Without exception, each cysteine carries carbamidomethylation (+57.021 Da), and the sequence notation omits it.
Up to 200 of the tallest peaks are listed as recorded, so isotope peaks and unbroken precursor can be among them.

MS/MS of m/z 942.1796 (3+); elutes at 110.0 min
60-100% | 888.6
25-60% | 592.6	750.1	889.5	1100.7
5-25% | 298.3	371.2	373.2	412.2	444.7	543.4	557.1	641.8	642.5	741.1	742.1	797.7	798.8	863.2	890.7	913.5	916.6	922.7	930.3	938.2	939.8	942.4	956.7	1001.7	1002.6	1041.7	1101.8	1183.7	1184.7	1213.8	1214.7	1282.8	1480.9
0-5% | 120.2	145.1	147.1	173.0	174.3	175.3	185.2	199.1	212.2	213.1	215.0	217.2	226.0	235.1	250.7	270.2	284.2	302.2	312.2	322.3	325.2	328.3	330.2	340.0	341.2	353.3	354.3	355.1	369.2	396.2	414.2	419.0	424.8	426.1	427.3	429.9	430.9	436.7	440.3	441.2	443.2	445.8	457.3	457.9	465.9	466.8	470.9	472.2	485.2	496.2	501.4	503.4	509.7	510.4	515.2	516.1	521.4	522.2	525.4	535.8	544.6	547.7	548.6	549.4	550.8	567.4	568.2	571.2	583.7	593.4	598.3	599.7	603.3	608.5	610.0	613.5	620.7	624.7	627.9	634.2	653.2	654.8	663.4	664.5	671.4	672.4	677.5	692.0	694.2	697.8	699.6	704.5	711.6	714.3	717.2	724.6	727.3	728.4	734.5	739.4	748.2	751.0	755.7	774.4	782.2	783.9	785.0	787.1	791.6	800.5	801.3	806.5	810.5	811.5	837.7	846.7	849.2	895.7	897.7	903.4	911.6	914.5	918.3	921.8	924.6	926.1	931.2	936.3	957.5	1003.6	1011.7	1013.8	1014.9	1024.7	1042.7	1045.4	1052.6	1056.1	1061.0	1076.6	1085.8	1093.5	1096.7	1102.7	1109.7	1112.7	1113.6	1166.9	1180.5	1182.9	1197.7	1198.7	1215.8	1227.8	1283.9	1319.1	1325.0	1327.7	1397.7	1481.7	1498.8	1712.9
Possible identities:
1. TAEAGIQELQAAVDTLIVIPNQNLFR, 99%
Precursor mass error: +1.4 ppm | Bonds covered: 18 of 25 | From protein: Cell division protein FtsZ (ftsZ, A0AAX3WBU7) | Protein positions: 149-174 | Organism: Methylorubrum extorquens
Annotated peaks: 284.2 -> b3-H2O, 302.2 -> b3, 373.2 -> b4, 412.2 -> b5-H2O, 444.7 -> y7²⁺, 543.4 -> b6, 544.6 -> b6 13C, 557.1 -> b11²⁺, 592.6 -> b12²⁺, 671.4 -> b7, 677.5 -> y5, 741.1 -> b15-H2O²⁺, 750.1 -> b15²⁺, 791.6 -> y6, 797.7 -> b16-H2O²⁺, 800.5 -> b8, 801.3 -> b8 13C, 888.6 -> y7, 889.5 -> y7 13C, 913.5 -> b9, 914.5 -> b9 13C, 956.7 -> y17²⁺, 1001.7 -> y8, 1041.7 -> b10, 1042.7 -> b10 13C, 1100.7 -> y9, 1101.8 -> y9 13C, 1112.7 -> b11, 1183.7 -> b12, 1184.7 -> b12 13C, 1213.8 -> y10, 1214.7 -> y10 13C, 1282.8 -> b13, 1283.9 -> b13 13C, 1397.7 -> b14, 1498.8 -> b15

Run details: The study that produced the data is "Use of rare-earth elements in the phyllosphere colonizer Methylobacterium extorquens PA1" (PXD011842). Organism of origin: Methylorubrum extorquens PA1. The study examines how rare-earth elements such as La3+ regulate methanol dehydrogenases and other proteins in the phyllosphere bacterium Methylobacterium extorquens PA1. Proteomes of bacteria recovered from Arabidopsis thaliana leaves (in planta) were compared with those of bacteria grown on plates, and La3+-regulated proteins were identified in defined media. The sample: strain: PA1; material: bacterial cells. The digesting enzyme was trypsin. Fragment spectra were generated by HCD and measured on Orbitrap Fusion. Fragment m/z values are accurate only to about 0.5.